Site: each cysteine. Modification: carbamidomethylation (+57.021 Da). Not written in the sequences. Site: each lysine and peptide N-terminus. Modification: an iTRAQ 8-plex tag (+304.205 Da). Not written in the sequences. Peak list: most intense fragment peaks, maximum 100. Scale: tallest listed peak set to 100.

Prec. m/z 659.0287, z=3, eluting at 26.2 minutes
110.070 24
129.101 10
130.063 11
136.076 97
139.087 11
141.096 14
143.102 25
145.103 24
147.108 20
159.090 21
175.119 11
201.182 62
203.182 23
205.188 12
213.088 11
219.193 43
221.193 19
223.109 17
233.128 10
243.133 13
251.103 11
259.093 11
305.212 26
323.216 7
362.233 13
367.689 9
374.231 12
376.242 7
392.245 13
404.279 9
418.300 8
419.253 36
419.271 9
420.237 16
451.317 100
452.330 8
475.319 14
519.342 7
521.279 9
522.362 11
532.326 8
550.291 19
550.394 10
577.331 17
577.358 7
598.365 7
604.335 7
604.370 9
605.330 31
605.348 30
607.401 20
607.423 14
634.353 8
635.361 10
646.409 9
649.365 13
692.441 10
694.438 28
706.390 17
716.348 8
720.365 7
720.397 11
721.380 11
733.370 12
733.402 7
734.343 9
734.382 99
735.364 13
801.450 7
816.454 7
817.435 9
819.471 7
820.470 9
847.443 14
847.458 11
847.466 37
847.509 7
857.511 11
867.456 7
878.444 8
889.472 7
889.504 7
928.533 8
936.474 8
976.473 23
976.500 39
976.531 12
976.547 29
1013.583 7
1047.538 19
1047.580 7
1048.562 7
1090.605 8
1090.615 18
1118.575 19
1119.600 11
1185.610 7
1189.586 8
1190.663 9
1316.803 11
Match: NWELEAAYSGVK
Posterior probability: 99%
Formula: C76[13C]14H139N21[15N]2O26; Calculated mass: 1974.0672 Da; Precursor error: -1.5 ppm; Intensity explained: 38%; Backbone bonds with an ion: 11 of 11; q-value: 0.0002; Protein match: soluble epoxide hydrolase (Ahy_A06g027358, A0A445CND5); Protein's organism: Arachis hypogaea
Fragment assignments:
136.076 → imm Y
159.090 → imm W
305.212 → whole tag
419.253 → b1
451.317 → y1
550.394 → y2
577.331 → a2
605.330 → b2
607.401 → y3
694.438 → y4
706.390 → a3
734.382 → b3
847.466 → b4
857.511 → y5
928.533 → y6
976.500 → b5
1047.538 → b6
1118.575 → b7

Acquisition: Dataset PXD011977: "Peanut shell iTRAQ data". Taxon: Arachis hypogaea. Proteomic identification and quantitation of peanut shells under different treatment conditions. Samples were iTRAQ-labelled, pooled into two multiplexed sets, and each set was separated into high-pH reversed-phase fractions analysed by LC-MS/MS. The sample: run type: fraction series; material: shell; extract: high-pH reversed-phase peptide fraction; itraq channels: mixed treatment conditions. Digestion of the proteins employed trypsin. Spectra were acquired on TripleTOF 5600.